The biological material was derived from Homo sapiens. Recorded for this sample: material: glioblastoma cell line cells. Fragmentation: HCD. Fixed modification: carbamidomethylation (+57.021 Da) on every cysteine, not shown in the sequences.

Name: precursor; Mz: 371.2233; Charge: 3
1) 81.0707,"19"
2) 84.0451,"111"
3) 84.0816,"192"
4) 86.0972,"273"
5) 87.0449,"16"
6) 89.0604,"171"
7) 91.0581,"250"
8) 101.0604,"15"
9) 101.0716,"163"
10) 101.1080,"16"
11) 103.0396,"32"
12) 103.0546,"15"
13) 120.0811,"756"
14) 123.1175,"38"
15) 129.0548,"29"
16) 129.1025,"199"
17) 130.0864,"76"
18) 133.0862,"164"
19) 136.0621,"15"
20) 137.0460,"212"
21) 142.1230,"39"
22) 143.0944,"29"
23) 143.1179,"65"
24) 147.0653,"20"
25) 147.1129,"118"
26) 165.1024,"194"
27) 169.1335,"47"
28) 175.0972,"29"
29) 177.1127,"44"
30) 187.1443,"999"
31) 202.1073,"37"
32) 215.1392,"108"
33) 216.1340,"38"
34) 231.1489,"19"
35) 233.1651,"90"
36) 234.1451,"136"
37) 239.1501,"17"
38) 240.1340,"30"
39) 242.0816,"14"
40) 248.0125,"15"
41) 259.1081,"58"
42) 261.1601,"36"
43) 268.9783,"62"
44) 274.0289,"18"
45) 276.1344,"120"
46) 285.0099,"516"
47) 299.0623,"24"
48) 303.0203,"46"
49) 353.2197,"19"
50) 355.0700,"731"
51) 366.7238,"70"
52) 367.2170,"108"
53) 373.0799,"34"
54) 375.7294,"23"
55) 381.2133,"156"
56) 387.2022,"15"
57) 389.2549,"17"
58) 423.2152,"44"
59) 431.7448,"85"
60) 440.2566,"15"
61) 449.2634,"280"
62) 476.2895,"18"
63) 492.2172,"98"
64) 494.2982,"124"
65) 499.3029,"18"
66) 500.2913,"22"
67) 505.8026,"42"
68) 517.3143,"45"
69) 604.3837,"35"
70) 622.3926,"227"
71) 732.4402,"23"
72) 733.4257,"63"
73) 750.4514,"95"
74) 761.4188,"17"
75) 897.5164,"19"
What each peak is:
mz,ion
84.0451,immonium Q-NH3
84.0816,immonium K-NH3
86.0972,immonium L/I
101.0716,immonium Q
101.1080,immonium K
120.0811,immonium F
129.1025,y1-H2O
130.0864,y1-NH3
147.1129,y1
187.1443,a2
215.1392,b2
216.1340,y2-H2O
233.1651,LF-CO internal
234.1451,y2
261.1601,LF internal
276.1344,FQ internal
366.7238,y6-H2O++
367.2170,y6-NH3++
375.7294,y6++
381.2133,y3
389.2549,KLF internal
440.2566,y7-H2O++
449.2634,y7++
476.2895,y4-H2O
494.2982,y4
505.8026,y8++
517.3143,LFQK internal
604.3837,y5-H2O
622.3926,y5
732.4402,y6-H2O
733.4257,y6-NH3
750.4514,y6
897.5164,y7
Sequence: TLFQKLFSK
Chance of being right: 0.99
Chemical formula: C54H86N12O13
Theoretical neutral mass: 1110.6437 Da
Mass error: +3.9 ppm
Backbone bonds with an ion: 8 of 8
Source protein: Folliculin-interacting protein 1 (FNIP1, Q8TF40)
Location: 4-12
Precursor neutral mass: 1110.648 Da